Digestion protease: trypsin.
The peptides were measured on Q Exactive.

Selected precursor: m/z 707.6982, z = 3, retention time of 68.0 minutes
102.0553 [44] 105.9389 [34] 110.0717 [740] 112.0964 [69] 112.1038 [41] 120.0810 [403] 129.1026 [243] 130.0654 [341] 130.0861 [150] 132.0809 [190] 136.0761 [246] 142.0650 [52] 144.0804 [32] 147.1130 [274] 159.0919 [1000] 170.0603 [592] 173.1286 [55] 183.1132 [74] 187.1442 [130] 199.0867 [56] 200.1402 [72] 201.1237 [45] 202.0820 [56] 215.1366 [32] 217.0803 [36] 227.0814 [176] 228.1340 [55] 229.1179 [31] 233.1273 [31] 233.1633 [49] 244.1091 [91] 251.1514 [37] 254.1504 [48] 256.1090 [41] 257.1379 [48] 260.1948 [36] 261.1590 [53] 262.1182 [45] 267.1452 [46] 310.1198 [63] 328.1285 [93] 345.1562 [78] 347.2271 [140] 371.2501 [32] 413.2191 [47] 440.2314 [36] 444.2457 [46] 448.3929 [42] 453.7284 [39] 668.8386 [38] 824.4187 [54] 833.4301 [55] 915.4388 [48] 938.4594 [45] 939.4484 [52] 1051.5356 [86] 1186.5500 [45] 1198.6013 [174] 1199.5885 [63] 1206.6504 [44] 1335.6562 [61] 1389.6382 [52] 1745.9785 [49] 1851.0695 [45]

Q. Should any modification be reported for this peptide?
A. No, nothing to report.

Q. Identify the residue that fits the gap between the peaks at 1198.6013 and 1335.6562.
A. Measured gap 137.0549 versus residue mass 137.0589: a match to histidine (H).

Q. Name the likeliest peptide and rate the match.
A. WGTIAGSLHFLNSEFNSLK
Match confidence: 99%

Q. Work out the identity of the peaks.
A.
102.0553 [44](E immonium) 105.9389 [34](unknown) 110.0717 [740](H immonium) 112.0964 [69](unknown) 112.1038 [41](unknown) 120.0810 [403](F immonium) 129.1026 [243](y1-H2O) 130.0654 [341](unknown) 130.0861 [150](y1-NH3) 132.0809 [190](unknown) 136.0761 [246](unknown) 142.0650 [52](unknown) 144.0804 [32](unknown) 147.1130 [274](y1) 159.0919 [1000](W immonium) 170.0603 [592](unknown) 173.1286 [55](int SL-CO) 183.1132 [74](int SL-H2O) 187.1442 [130](int TI-CO) 199.0867 [56](unknown) 200.1402 [72](int LN-CO) 201.1237 [45](int SL) 202.0820 [56](int NS) 215.1366 [32](int TI) 217.0803 [36](int SE) 227.0814 [176](unknown) 228.1340 [55](int LN) 229.1179 [31](unknown) 233.1273 [31](unknown) 233.1633 [49](int FL-CO) 244.1091 [91](b2) 251.1514 [37](int LH) 254.1504 [48](unknown) 256.1090 [41](unknown) 257.1379 [48](unknown) 260.1948 [36](y2) 261.1590 [53](int FL) 262.1182 [45](int FN) 267.1452 [46](unknown) 310.1198 [63](unknown) 328.1285 [93](unknown) 345.1562 [78](b3) 347.2271 [140](y3) 371.2501 [32](unknown) 413.2191 [47](unknown) 440.2314 [36](b4-H2O) 444.2457 [46](y4-NH3) 448.3929 [42](unknown) 453.7284 [39](unknown) 668.8386 [38](unknown) 824.4187 [54](y7) 833.4301 [55](unknown) 915.4388 [48](unknown) 938.4594 [45](y8) 939.4484 [52](unknown) 1051.5356 [86](y9) 1186.5500 [45](unknown) 1198.6013 [174](y10) 1199.5885 [63](unknown) 1206.6504 [44](unknown) 1335.6562 [61](y11) 1389.6382 [52](unknown) 1745.9785 [49](unknown) 1851.0695 [45](unknown)

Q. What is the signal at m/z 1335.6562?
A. The ion observed at m/z 1335.6562 is y11. It represents the last 11 residues (HFLNSEFNSLK), charge 1+.

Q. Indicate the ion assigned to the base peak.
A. Identity of m/z 159.0919: W immonium - the immonium ion of tryptophan.